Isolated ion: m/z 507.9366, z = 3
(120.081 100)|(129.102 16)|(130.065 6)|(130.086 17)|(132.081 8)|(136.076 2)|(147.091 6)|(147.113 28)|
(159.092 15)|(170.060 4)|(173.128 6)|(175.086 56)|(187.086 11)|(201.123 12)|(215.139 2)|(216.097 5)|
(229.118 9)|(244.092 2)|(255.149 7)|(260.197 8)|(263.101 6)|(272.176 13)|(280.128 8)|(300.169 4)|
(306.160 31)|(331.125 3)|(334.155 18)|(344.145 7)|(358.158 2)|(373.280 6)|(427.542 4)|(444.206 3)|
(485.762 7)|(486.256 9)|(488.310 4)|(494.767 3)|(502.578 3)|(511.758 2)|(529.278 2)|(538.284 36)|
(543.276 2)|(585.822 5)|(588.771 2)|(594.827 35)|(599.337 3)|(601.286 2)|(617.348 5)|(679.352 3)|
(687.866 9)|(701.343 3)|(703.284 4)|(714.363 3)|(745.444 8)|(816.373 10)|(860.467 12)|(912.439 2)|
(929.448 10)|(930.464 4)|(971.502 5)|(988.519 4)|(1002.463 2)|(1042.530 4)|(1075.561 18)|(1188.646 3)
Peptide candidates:
  FWLSQDKEDLLK: near certain
PTMs: none
Chemical formula: C71H108N16O21
Theoretical neutral mass: 1520.7875 Da
Precursor error: +0.3 ppm
Bond coverage: 11 of 11
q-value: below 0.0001
Taxon: Bacillus atrophaeus
Order not fixed by the main ion series: none
Marked peaks: 120.08 -> immonium F; 538.28 -> y9^2; 594.83 -> y10^2; 306.16 -> a2; 147.11 -> y1; 1075.56 -> y9; 334.16 -> b2; 130.09 -> y1-NH3; 129.10 -> y1-H2O; 159.09 -> immonium W; 201.12 -> LS internal; 860.47 -> y7; 687.87 -> y11^2; 486.26 -> y8-NH3^2; 229.12 -> DL internal; 745.44 -> y6; 260.20 -> y2; 485.76 -> y8-H2O^2; 173.13 -> LS-CO internal; 373.28 -> y3; 585.82 -> y10-H2O^2; 617.35 -> y5; 971.50 -> y8-NH3; 216.10 -> SQ internal; 488.31 -> y4; 300.17 -> y5-H2O^2; 988.52 -> y8; 331.13 -> SQD internal; 599.34 -> y5-H2O; 444.21 -> LSQD internal; 1188.65 -> y10; 494.77 -> y8^2; 244.09 -> QD internal; 529.28 -> y9-H2O^2; 358.16 -> EDL internal

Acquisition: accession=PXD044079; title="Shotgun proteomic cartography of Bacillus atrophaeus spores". The origin of the sample is Bacillus atrophaeus ATCC 9372. Enzyme used for proteolysis: trypsin. Tandem mass spectra were obtained on Q Exactive HF.